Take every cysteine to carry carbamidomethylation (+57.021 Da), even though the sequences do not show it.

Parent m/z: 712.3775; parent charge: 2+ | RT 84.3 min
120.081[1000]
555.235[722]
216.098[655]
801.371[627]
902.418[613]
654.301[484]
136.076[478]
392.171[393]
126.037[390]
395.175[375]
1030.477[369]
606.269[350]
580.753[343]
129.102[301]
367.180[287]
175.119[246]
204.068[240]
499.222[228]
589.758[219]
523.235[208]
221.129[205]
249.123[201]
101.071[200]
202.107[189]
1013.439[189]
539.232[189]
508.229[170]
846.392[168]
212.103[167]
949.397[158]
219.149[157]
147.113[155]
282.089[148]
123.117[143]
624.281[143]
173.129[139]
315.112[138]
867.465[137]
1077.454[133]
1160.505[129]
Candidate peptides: {"TNIDLFEM[+15.9949]IIAK": "fairly confident, 90%"}
Modified residues: oxidation on M8; Theoretical neutral mass: 1422.7429 Da; Mass error: -1.7 ppm; Cleavages seen: 3 of 11; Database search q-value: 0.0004; Source protein: phosphoenolpyruvate carboxylase (PPC, D8LTN1); Neutral mass: 1422.740 Da
Peaks accounted for: 120.08 -> imm. F | 216.10 -> b2 | 129.10 -> y1-H2O | 147.11 -> y1 | 867.47 -> y7

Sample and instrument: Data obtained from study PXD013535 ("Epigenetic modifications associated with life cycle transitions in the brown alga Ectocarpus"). The sample was prepared from Ectocarpus siliculosus. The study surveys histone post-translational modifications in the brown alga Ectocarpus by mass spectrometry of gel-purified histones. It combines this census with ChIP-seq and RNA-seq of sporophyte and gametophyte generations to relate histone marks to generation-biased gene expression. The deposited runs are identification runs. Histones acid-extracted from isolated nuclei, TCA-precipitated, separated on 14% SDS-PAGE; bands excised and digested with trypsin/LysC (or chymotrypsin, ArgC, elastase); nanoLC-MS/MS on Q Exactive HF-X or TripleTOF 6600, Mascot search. Sample conditions: strain: Ec32; material: histones from isolated nuclei; extract: acid-extracted histones, SDS-PAGE gel band, protease digest. The digest was prepared with trypsin. Setup: Q Exactive HF-X, HCD.